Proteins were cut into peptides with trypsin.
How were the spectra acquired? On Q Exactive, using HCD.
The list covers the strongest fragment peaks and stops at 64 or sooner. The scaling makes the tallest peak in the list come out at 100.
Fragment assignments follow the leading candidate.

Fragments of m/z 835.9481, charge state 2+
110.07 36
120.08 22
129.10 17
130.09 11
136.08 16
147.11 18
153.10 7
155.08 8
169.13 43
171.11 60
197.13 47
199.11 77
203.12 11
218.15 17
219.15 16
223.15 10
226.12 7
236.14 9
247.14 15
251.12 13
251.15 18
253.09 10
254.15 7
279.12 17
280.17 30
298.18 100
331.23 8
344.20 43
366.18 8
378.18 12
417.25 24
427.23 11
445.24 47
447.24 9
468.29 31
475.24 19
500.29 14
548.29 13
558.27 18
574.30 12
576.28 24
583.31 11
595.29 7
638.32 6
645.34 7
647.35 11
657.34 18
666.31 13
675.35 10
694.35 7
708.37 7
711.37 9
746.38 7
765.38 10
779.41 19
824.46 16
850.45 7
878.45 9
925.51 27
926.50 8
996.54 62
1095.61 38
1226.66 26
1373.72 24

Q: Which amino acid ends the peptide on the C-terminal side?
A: K, lysine.

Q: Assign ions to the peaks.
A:
m/z 147.11: y1
m/z 218.15: y2
m/z 331.23: y3
m/z 468.29: y4
m/z 583.31: y5
m/z 711.37: y6
m/z 824.46: y7
m/z 925.51: y8
m/z 996.54: y9
m/z 1095.61: y10
m/z 1226.66: y11
m/z 1373.72: y12
m/z 199.11: b2
m/z 298.18: b3
m/z 445.24: b4
m/z 576.28: b5
m/z 675.35: b6
m/z 746.38: b7
m/z 129.10: y1-18
m/z 130.09: y1-17
m/z 694.35: y6-17
m/z 280.17: b3-18
m/z 427.23: b4-18
m/z 558.27: b5-18
m/z 657.34: b6-18
m/z 171.11: a2
m/z 417.25: a4
m/z 548.29: a5
m/z 169.13: internal PV-28
m/z 197.13: internal PV
m/z 219.15: internal VF-28
m/z 223.15: internal HI-28
m/z 247.14: internal VF
m/z 251.12: internal FM-28
m/z 251.15: internal HI
m/z 253.09: internal DH
m/z 279.12: internal FM
m/z 344.20: internal PVF
m/z 366.18: internal DHI
m/z 378.18: internal VFM
m/z 475.24: internal PVFM
m/z 574.30: internal PVFMV
m/z 645.34: internal PVFMVA
m/z 110.07: imm. H
m/z 120.08: imm. F

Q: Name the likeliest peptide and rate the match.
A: TPVFMVATLQDHIAK
Certainty: confident, 99%

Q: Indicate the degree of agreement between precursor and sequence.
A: The calculated m/z comes out at 835.9504, for an error of -2.7 ppm.

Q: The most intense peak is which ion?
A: m/z 298.18 = b3; the first 3 residues (TPV), charge 1+.

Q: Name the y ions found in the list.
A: y1, y2, y3, y4, y5, y6, y7, y8, y9, y10, y11 and y12.

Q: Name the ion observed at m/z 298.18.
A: The peak at m/z 298.18 belongs to b3, i.e. the first 3 residues (TPV), charge 1+.